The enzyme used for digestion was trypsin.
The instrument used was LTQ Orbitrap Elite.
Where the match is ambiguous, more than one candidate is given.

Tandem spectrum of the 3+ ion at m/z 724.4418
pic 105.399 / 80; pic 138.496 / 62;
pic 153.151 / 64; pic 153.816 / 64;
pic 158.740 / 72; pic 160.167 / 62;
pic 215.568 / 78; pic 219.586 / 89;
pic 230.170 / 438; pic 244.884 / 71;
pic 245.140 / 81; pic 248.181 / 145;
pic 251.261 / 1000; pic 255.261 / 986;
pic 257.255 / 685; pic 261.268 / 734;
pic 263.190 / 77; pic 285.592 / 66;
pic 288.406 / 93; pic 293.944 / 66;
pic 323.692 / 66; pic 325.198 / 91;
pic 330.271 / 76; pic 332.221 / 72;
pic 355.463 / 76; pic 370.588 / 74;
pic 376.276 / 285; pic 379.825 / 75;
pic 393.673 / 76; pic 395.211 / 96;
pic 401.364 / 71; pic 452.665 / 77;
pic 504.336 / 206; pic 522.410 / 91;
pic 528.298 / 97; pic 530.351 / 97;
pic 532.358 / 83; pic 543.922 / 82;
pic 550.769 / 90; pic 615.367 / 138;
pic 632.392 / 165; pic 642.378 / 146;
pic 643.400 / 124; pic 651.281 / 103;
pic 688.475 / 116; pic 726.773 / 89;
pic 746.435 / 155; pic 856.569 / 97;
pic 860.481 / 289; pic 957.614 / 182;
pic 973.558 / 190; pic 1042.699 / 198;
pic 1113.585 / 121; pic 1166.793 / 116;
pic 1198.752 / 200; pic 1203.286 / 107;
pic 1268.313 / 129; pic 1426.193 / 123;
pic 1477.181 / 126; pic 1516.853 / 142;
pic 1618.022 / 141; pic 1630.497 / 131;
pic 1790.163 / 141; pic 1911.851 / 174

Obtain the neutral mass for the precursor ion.
Taking the proton mass 1.00728 off the m/z and then multiplying by 3 gives 2170.304 Da.

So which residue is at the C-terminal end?
The residue is lysine (K).

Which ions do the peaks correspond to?
y1 at 376.276; y2 at 504.336; y3 at 632.392; y4 at 746.435; y5 at 860.481; y6 at 973.558; b2 at 688.475; b4 at 856.569; b5 at 957.614; b7 at 1198.752; y3-NH3 at 615.367; whole tag at 230.170

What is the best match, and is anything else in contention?
[+229.1629]-TK[+229.1629]PATIQLNNQQK[+229.1629], 99%

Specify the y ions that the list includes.
y1, y2, y3, y4, y5 and y6.